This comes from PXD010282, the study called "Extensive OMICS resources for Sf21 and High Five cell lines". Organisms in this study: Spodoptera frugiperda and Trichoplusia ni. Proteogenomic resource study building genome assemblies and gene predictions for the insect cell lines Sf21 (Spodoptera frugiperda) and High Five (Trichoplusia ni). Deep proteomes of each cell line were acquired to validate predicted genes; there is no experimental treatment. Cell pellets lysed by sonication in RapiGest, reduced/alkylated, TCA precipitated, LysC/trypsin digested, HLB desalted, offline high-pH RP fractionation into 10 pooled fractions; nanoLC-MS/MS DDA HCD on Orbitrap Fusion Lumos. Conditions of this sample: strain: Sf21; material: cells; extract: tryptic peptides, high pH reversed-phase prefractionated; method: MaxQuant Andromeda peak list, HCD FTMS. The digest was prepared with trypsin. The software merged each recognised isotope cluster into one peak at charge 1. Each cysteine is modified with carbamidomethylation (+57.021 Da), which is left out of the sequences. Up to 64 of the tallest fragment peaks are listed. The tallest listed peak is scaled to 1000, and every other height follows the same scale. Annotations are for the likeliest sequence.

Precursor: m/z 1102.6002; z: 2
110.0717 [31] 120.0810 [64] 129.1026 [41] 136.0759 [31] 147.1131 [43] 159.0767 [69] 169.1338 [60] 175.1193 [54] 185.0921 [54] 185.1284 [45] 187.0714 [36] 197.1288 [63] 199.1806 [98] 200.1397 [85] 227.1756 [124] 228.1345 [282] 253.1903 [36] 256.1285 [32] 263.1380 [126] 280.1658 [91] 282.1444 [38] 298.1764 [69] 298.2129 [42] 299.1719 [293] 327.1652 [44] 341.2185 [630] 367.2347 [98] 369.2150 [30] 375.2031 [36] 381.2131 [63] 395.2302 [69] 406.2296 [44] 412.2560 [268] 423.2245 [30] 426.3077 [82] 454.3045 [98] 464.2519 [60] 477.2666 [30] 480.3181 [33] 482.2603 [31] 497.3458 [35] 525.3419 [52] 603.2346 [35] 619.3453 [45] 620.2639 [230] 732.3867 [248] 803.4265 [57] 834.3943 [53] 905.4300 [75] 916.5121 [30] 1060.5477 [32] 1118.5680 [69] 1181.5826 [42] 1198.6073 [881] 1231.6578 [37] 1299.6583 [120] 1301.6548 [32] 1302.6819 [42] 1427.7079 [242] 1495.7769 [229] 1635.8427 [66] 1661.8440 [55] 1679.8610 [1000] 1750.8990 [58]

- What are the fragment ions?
  m/z 169.1338: internal PV-CO
m/z 175.1193: y1
m/z 185.0921: internal PS
m/z 185.1284: internal LA
m/z 197.1288: internal PV
m/z 199.1806: a2
m/z 200.1397: internal IN-CO
m/z 227.1756: b2
m/z 228.1345: internal IN
m/z 256.1285: internal APS
m/z 280.1658: internal PVT-H2O
m/z 282.1444: internal PSP
m/z 298.1764: internal PVT
m/z 299.1719: internal NLA
m/z 341.2185: b3
m/z 369.2150: internal LAPS
m/z 381.2131: internal PSPV
m/z 395.2302: internal PVTP
m/z 412.2560: internal INLA
m/z 426.3077: a4
m/z 454.3045: b4
m/z 482.2603: internal PSPVT
m/z 497.3458: a5
m/z 525.3419: b5
m/z 603.2346: y5-NH3
m/z 620.2639: y5
m/z 834.3943: y7
m/z 905.4300: y8
m/z 1181.5826: y11-NH3
m/z 1198.6073: y11
m/z 1299.6583: y12
m/z 1495.7769: y14
m/z 1661.8440: y16-H2O
m/z 1679.8610: y16
m/z 1750.8990: y17

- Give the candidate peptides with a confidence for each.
  IINLAPSPVTPPVATLPGMCR - 0.99